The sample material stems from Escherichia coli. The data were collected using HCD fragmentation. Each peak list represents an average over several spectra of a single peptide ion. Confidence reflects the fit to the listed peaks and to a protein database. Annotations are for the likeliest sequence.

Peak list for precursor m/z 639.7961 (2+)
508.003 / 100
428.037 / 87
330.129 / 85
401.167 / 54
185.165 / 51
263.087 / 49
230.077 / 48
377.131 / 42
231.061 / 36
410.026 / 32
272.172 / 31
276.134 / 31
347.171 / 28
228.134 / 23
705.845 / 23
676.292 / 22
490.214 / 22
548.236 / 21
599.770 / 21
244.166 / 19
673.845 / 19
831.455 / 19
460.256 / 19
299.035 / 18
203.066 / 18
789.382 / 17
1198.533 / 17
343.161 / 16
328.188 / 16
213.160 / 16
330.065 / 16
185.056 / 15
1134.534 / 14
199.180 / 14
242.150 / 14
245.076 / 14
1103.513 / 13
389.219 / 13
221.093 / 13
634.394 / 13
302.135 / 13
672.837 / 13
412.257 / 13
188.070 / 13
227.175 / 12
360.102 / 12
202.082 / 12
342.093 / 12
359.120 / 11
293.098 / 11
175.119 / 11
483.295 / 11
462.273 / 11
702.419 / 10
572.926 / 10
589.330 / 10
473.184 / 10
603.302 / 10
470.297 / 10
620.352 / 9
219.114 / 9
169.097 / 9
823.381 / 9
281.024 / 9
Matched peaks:
* 263.087 = y2
* 377.131 = y3
* 490.214 = y4
* 603.302 = y5
* 231.061 = b2
* 330.129 = b3
* 401.167 = b4
* 548.236 = b5
* 676.292 = b6
* 789.382 = b7
* 245.076 = y2-H2O
* 359.120 = y3-H2O
* 360.102 = y3-NH3
* 473.184 = y4-NH3
* 203.066 = a2
* 302.135 = a3
* 343.161 = int IND
* 347.171 = int AFQ
* 389.219 = int FQI
* 460.256 = int AFQI
Likeliest peptide: DDVAFQIINDE - 99%
Calculated monoisotopic mass: 1277.5776 Da
Order taken from the database: D10-E11